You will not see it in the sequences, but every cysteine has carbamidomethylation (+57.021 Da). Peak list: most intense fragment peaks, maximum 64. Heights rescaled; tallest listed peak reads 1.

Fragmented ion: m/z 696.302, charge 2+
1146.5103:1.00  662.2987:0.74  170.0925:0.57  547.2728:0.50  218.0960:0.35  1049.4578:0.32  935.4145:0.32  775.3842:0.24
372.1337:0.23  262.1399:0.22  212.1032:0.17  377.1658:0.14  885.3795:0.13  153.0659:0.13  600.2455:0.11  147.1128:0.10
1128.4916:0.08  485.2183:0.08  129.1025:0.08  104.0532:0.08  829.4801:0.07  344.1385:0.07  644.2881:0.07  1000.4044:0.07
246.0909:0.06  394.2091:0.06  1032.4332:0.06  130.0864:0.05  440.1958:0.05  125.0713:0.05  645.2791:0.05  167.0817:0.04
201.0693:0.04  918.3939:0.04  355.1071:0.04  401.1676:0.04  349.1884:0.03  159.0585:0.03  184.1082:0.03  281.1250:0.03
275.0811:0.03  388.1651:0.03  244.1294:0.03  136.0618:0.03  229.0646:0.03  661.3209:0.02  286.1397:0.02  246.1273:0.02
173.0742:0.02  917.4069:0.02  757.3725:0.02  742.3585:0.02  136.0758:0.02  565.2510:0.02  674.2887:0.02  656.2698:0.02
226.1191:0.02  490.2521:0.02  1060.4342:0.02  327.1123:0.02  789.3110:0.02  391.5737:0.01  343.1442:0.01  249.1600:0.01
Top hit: NMPNCLN(+0.98)GIDDK
How sure: very high, 99%
Elemental formula: C55H90N16O22S2
Share of listed intensity explained: 76%
Bond coverage: 10 of 11
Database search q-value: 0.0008
Residues whose order the peaks leave open: N1-M2
Peaks accounted for: y10+ = 1146.5103; y6+ = 662.2987; y5+ = 547.2728; a2+ = 218.0960; y9+ = 1049.4578; y8+ = 935.4145; y7+ = 775.3842; internal PNC = 372.1337; y2+ = 262.1399; internal PN = 212.1032; y3+ = 377.1658; internal PNCLN(+0.98) = 600.2455; y1+ = 147.1128; y10-H2O+ = 1128.4916; internal PNCL = 485.2183; y1-H2O+ = 129.1025; M immonium = 104.0532; y6-H2O+ = 644.2881; b2+ = 246.0909; y9-NH3+ = 1032.4332; y1-NH3+ = 130.0864; y6-NH3+ = 645.2791; y8-NH3+ = 918.3939; internal N(+0.98)GID = 401.1676; internal PN-CO = 184.1082; internal NC = 275.0811; internal NCL = 388.1651; y2-H2O+ = 244.1294; b2-NH3+ = 229.0646; internal LN(+0.98)G = 286.1397; y8-H2O+ = 917.4069; y7-H2O+ = 757.3725; y10-NH3++ = 565.2510; y4+ = 490.2521; b3+ = 343.1442

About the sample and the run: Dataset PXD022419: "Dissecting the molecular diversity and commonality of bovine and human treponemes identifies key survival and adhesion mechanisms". Proteolysis was carried out with trypsin. The measurements were made on Q Exactive.